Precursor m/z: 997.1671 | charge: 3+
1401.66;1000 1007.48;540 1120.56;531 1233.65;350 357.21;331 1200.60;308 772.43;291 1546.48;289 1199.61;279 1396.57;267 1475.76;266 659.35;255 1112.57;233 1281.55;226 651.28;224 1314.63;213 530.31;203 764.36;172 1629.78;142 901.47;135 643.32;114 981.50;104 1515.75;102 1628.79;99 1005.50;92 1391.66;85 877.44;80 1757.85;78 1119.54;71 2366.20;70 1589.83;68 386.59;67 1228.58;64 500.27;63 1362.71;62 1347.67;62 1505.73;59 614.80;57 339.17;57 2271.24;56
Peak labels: y(12) 1401.66, b(9) 1007.48, b(10) 1120.56, b(11) 1233.65, b(3) 357.21, y(6) 772.43, y(10) 1199.61, b(13) 1475.76, y(5) 659.35, y(9) 1112.57, internal-PATEHD 651.28, y(11) 1314.63, y(4) 530.31, y(14) M+1 1629.78, y(7) 901.47, y(8)-NH3 981.50, y(14) 1628.79
Leading candidate: KIDPATEHDILQNLSDSNPELEQNIR
Estimated confidence: 0.99
Formula: C126H205N37O47
Calculated monoisotopic mass: 2988.4789 Da
Cleavages seen: 14 of 25
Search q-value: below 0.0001
Protein match: Flagellar motor switch protein FliG (FUT82_13045, A0A0B7GRG0)
Position in protein: 224-249
Observed mass: 2988.479 Da
Residues whose order the peaks leave open: K1-D3, P4-D9, N18-P19, Q23-R26

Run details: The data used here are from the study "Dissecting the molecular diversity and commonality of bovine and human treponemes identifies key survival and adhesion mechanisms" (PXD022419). The proteins underwent trypsin digestion. The instrument used was Q Exactive.